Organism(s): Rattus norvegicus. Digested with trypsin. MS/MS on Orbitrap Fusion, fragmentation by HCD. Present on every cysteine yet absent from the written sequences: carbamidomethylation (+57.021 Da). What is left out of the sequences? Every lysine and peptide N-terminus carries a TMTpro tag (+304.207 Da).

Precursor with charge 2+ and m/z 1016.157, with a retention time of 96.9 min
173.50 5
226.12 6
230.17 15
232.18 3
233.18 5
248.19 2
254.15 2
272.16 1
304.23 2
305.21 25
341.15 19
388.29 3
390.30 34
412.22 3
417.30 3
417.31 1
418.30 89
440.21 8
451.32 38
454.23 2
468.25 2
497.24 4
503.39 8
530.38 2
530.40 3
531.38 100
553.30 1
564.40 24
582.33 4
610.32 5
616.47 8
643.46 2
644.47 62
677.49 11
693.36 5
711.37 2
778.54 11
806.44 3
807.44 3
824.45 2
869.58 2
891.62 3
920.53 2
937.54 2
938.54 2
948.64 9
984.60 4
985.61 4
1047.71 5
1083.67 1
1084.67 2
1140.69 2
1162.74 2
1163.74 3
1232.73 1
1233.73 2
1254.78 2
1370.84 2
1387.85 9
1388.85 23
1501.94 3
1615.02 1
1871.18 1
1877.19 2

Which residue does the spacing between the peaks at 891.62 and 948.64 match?
gap=57.02; residue=glycine (G); residue mass=57.02

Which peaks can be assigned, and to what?
451.32 y1, 564.40 y2, 677.49 y3, 778.54 y4, 891.62 y5, 948.64 y6, 1047.71 y7, 1162.74 y8, 1387.85 y10, 418.30 b1, 531.38 b2, 644.47 b3, 869.58 b5, 984.60 b6, 1083.67 b7, 1140.69 b8, 390.30 a1, 503.39 a2, 616.47 a3, 226.12 internal-PQ, 254.15 internal-GLT-H2O, 272.16 internal-GLT, 341.15 internal-PQD, 440.21 internal-PQDV, 454.23 internal-IPQD, 497.24 internal-PQDVG, 610.32 internal-PQDVGL, 305.21 intact tag, 985.61 b6 isotope, 1084.67 b7 isotope, 1163.74 y8 isotope

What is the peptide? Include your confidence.
IIIPQDVGLTILK
Estimated confidence: 0.99

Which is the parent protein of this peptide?
Heat shock 70 kDa protein 12A (Hspa12a, A0A8I6A691), residues 520 to 532.

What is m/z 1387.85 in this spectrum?
The signal at m/z 1387.85 is annotated y10: the last 10 residues (PQDVGLTILK), charge 1+.